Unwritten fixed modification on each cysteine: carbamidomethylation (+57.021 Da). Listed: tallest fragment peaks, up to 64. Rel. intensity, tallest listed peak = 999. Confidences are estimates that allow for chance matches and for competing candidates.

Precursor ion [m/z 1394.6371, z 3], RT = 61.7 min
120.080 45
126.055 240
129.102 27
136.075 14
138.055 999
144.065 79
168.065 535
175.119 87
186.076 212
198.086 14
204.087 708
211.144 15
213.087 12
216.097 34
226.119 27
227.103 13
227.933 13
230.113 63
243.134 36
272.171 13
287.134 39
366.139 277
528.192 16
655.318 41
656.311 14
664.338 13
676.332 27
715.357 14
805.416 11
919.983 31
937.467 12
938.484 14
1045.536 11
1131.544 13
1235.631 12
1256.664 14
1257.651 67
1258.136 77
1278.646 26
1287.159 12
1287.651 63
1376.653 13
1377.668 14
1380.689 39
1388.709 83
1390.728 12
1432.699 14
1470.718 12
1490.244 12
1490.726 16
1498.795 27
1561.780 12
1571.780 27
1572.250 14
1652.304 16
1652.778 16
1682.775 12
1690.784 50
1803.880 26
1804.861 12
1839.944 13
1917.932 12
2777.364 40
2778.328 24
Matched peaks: y_1 (175.119), y_5 (655.318), y_9 (1131.544), y_12 (1432.699), y_14 (1690.784), y_15 (1803.880), y_11-H2O++ (664.338), HexNAc fragment (138.055), HexNAc fragment (144.065), HexNAc-2H2O (168.065), HexNAc-H2O (186.076), HexNAc (204.087), HexHexNAc (366.139), Hex2HexNAc (528.192), Y0++ (1287.159), Y1++ (1388.709), Y2++ (1490.244), Y4++ (1652.304), int TQ (230.113), int IE (243.134), F immonium (120.080)
First choice: VTQNLTLIEESLTSEFIHDIDR carrying about 1607 Da of N-glycan of unsettled composition, taking the precursor as the M+2 isotope peak
Confidence: 90%
Precursor neutral mass: 4180.889 Da

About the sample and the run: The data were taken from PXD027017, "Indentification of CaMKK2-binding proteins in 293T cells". Sample species: Homo sapiens. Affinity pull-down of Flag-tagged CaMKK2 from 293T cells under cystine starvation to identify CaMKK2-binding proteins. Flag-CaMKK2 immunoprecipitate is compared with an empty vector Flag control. Sample conditions: strain: HEK293T; material: cells; genotype: overexpression of Flag-CaMKK2; treatment: pull-down with bait Flag-CaMKK2; extract: anti-Flag immunoprecipitate. The digest was prepared with trypsin. Instrument: Q Exactive; fragmentation: HCD.